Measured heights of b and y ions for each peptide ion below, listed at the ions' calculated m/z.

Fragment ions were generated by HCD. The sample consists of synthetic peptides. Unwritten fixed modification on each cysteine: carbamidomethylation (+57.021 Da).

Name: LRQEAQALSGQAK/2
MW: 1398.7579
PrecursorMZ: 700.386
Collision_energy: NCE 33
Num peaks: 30
147.113 639 y_1
218.150 969 y_2
270.192 190 b_2
346.208 170 y_3
363.698 100 b_6++
398.251 50 b_3
399.217 330 b_7++
403.230 500 y_4
455.759 190 b_8++
490.262 849 y_5
499.275 270 b_9++
527.294 330 b_4
527.786 80 b_10++
591.815 100 b_11++
598.331 220 b_5
603.346 250 y_6
627.333 200 b_12++
643.844 70 y_12++
674.383 250 y_7
726.389 460 b_6
797.426 779 b_7
802.442 80 y_8
873.479 170 y_9
910.510 999 b_8
997.543 390 b_9
1002.521 80 y_10
1054.564 519 b_10
1130.580 170 y_11
1182.623 639 b_11
1253.660 450 b_12

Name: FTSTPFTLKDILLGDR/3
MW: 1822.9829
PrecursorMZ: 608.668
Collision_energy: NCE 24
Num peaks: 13
175.119 20 y_1
249.123 250 b_2
347.167 50 y_3
437.203 10 b_4
460.251 50 y_4
573.336 60 y_5
686.420 20 y_6
694.401 280 y_12++
744.925 80 y_13++
788.441 999 y_14++
801.446 30 y_7
838.965 250 y_15++
929.541 10 y_8

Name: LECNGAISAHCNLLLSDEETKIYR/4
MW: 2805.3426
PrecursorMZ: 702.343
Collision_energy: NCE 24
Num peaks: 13
243.134 562 b_2
403.165 125 b_3
469.751 62 y_7++
627.322 125 y_10++
683.674 312 y_17+++
683.864 62 y_11++
721.369 187 y_18+++
745.048 125 y_19+++
764.055 250 y_20+++
802.069 250 y_21+++
855.413 999 y_22+++
898.427 187 y_23+++
1025.007 62 y_17++

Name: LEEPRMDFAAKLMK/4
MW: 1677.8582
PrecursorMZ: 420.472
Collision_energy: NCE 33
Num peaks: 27
147.113 619 y_1
243.134 210 b_2
260.170 50 y_4++
278.153 549 y_2
295.688 120 y_5++
331.207 130 y_6++
372.177 20 b_3
391.237 519 y_3
404.741 200 y_7++
436.203 20 b_7++
436.570 290 y_11+++
479.584 30 y_12+++
519.332 260 y_4
522.599 10 y_13+++
590.369 579 y_5
605.825 40 y_10++
644.821 60 b_11++
654.352 999 y_11++
661.407 370 y_6
718.873 50 y_12++
808.475 70 y_7
871.398 70 b_7
923.502 30 y_8
1018.466 20 b_8
1054.542 20 y_9
1089.503 20 b_9
1160.541 10 b_10

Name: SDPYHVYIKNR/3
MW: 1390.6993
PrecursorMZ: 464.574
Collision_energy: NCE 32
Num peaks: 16
175.119 80 y_1
203.066 320 b_2
265.674 30 y_4++
289.162 100 y_2
347.206 50 y_5++
396.740 80 y_6++
417.257 290 y_3
465.269 999 y_7++
530.341 270 y_4
546.801 470 y_8++
595.327 579 y_9++
652.841 40 y_10++
693.404 719 y_5
792.473 460 y_6
929.532 150 y_7
1092.595 30 y_8

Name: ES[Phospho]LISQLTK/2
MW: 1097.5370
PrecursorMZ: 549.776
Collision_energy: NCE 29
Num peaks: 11
147.113 90 y_1
248.160 150 y_2
297.048 30 b_2
345.213 40 y_6++
361.245 100 y_3
410.132 10 b_3
489.303 80 y_4
576.335 999 y_5
689.419 340 y_6
802.503 50 y_7
969.502 10 y_8

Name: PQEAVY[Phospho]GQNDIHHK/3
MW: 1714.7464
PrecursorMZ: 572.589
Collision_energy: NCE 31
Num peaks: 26
147.113 340 y_1
226.119 999 b_2
267.661 70 y_4++
284.172 669 y_2
355.161 549 b_3
382.196 250 y_6++
421.231 509 y_3
426.198 569 b_4
474.736 60 y_8++
525.267 649 b_5
534.315 290 y_4
596.251 400 y_9++
645.785 330 y_10++
649.342 320 y_5
681.304 260 y_11++
716.798 50 b_12++
745.825 450 y_12++
763.385 500 y_6
768.296 290 b_6
785.328 40 b_13++
809.854 50 y_13++
825.318 130 b_7
948.465 370 y_8
953.376 130 b_8
1182.446 150 b_10
1191.494 230 y_9

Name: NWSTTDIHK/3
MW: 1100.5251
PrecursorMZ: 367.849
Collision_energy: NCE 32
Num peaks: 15
142.589 40 y_2++
147.113 430 y_1
199.132 310 y_3++
256.645 40 y_4++
284.172 999 y_2
301.130 110 b_2
307.169 110 y_5++
357.693 80 y_6++
388.162 20 b_3
397.256 400 y_3
401.209 60 y_7++
512.283 539 y_4
613.330 519 y_5
714.378 140 y_6
801.410 90 y_7

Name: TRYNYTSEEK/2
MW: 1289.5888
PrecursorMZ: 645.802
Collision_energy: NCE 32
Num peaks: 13
147.113 509 y_1
276.155 480 y_2
405.198 100 y_3
492.230 210 y_4
535.262 150 b_4
593.278 110 y_5
698.326 240 b_5
756.341 90 y_6
799.373 220 b_6
886.405 250 b_7
1015.448 999 b_8
1033.447 150 y_8
1144.491 390 b_9

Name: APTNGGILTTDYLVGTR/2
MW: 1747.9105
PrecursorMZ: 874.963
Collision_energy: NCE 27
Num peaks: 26
169.097 150 b_2
175.119 90 y_1
270.145 110 b_3
276.167 20 y_2
333.188 240 y_3
384.188 100 b_4
432.257 100 y_4
441.209 60 b_5
498.231 60 b_6
545.341 70 y_5
611.315 180 b_7
708.404 270 y_6
724.399 100 b_8
823.431 100 y_7
825.446 20 b_9
839.444 420 y_16++
924.479 310 y_8
1025.526 699 y_9
1041.521 40 b_11
1138.610 999 y_10
1251.694 150 y_11
1308.716 230 y_12
1365.737 350 y_13
1416.737 20 b_14
1479.780 210 y_14
1580.828 210 y_15

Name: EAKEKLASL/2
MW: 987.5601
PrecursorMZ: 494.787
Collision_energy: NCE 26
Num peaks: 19
132.102 250 y_1
201.087 90 b_2
219.134 999 y_2
290.171 110 y_3
329.182 30 b_3
385.724 50 b_7++
394.747 739 y_7++
403.255 40 y_4
429.240 500 b_8++
430.266 759 y_8++
458.225 70 b_4
531.350 250 y_5
586.320 50 b_5
660.393 539 y_6
699.404 120 b_6
770.441 370 b_7
788.488 440 y_7
857.473 180 b_8
859.525 30 y_8

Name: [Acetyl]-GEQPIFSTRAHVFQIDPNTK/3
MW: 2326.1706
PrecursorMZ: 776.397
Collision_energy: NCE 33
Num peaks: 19
147.113 50 y_1
229.082 350 b_2
248.160 110 y_2
357.140 140 b_3
362.203 50 y_3
454.193 50 b_4
459.256 999 y_4
574.283 80 y_5
633.815 60 b_11++
687.367 60 y_6
763.907 30 y_13++
807.423 110 y_14++
815.426 30 y_7
880.958 220 y_15++
934.968 40 b_16++
937.500 100 y_16++
962.494 120 y_8
986.026 500 y_17++
1129.564 40 b_10

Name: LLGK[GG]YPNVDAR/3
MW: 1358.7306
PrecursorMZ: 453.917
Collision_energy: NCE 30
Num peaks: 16
175.119 50 y_1
227.175 130 b_2
246.156 500 y_2
284.197 10 b_3
336.177 150 y_6++
361.183 250 y_3
417.709 50 y_7++
460.251 130 y_4
526.335 20 b_4
538.778 60 y_8++
567.289 50 y_9++
574.294 180 y_5
623.831 50 y_10++
671.347 999 y_6
689.398 60 b_5
834.410 500 y_7

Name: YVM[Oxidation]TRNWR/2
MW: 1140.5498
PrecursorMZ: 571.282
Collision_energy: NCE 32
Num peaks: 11
175.119 999 y_1
263.139 888 b_2
316.175 259 y_4++
361.198 166 y_2
366.699 407 y_5++
410.174 259 b_3
440.216 111 y_6++
475.241 259 y_3
781.366 185 b_6
879.425 92 y_6
967.445 148 b_7